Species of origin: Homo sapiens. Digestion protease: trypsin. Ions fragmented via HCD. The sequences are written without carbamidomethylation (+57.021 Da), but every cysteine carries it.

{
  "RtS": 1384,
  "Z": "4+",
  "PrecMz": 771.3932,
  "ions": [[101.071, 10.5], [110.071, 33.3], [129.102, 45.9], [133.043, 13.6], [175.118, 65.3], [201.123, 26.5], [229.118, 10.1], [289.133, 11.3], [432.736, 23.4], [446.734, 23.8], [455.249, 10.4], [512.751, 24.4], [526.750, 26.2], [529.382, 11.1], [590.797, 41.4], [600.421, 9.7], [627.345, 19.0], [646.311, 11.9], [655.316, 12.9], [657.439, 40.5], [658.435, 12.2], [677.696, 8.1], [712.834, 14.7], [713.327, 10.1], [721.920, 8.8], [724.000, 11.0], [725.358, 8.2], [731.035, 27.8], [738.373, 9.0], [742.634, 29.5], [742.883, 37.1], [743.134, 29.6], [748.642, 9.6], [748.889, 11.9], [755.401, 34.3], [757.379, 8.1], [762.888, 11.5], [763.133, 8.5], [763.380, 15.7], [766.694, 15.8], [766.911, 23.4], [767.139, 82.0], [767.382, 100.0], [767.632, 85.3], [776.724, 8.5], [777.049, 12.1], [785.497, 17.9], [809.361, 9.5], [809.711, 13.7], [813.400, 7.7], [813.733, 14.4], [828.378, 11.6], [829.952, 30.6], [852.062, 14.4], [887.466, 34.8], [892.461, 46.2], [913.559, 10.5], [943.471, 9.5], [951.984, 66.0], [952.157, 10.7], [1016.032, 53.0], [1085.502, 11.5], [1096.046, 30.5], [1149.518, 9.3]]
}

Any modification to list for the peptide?
Modifications to report: none.

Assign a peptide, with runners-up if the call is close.
DLLREQHCKEDSERLMEQQGALLKR, probability 99%

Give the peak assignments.
175.118 y1, 529.382 y4, 600.421 y5, 657.439 y6, 785.497 y7, 913.559 y8, 721.920 y12(2+), 829.952 y14(2+), 887.466 y15(2+), 951.984 y16(2+), 1016.032 y17(2+), 677.696 y17(3+), 1096.046 y18(2+), 731.035 y18(3+), 776.724 y19(3+), 952.157 y23(3+), 742.634 y24(4+), 229.118 b2, 627.345 b5, 755.401 b6, 892.461 b7, 446.734 b7(2+), 526.750 b8(2+), 590.797 b9(2+), 655.316 b10(2+), 712.834 b11(2+), 1085.502 b17(2+), 724.000 b17(3+), 1149.518 b18(2+), 766.694 b18(3+), 828.378 b20(3+), 852.062 b21(3+), 943.471 y16-NH3(2+), 738.373 b6-NH3, 646.311 b10-H2O(2+), 201.123 a2, 767.139 precursor-NH3(4+), 289.133 int(CK), 101.071 Imm-Q, 110.071 Imm-H, 133.043 Imm-C(cam), 742.883 y24(4+) iso1, 743.134 y24(4+) iso2